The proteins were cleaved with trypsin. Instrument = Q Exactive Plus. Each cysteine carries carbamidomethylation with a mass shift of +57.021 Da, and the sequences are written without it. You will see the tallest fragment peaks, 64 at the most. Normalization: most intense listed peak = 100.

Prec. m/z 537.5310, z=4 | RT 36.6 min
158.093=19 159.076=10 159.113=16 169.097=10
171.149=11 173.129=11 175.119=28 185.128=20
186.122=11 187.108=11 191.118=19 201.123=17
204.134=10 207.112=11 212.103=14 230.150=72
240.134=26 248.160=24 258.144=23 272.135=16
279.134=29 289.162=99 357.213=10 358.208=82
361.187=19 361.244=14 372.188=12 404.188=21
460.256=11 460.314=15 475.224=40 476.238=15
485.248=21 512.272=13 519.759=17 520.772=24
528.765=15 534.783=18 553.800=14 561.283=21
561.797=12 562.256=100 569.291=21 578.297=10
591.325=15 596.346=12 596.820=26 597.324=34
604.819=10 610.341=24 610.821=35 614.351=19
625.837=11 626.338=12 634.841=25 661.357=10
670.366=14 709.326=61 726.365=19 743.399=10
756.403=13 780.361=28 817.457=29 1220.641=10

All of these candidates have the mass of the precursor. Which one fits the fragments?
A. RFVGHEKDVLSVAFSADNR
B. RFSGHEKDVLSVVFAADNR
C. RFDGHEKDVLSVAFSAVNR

A, that is, RFVGHEKDVLSVAFSADNR. Count of matched b and y ions: 13 for A, 5 for B and 3 for C.

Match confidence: 99%
Ion assignments: 158.093 -> y1-NH3, 159.076 -> int(SA), 159.113 -> int(SV-CO), 169.097 -> int(SV-H2O), 173.129 -> int(LS-CO), 175.119 -> y1, 187.108 -> int(SV), 201.123 -> int(LS), 230.150 -> int(EK-CO), 240.134 -> int(EK-H2O), 258.144 -> int(EK), 272.135 -> y2-NH3, 289.162 -> y2, 404.188 -> y3, 475.224 -> y4, 476.238 -> b8-H2O²⁺, 485.248 -> b8²⁺, 534.783 -> b9²⁺, 562.256 -> y5, 591.325 -> b10²⁺, 597.324 -> b5, 625.837 -> b11-H2O²⁺, 626.338 -> b11-H2O²⁺ iso1, 634.841 -> b11²⁺, 709.326 -> y6, 726.365 -> b6, 780.361 -> y7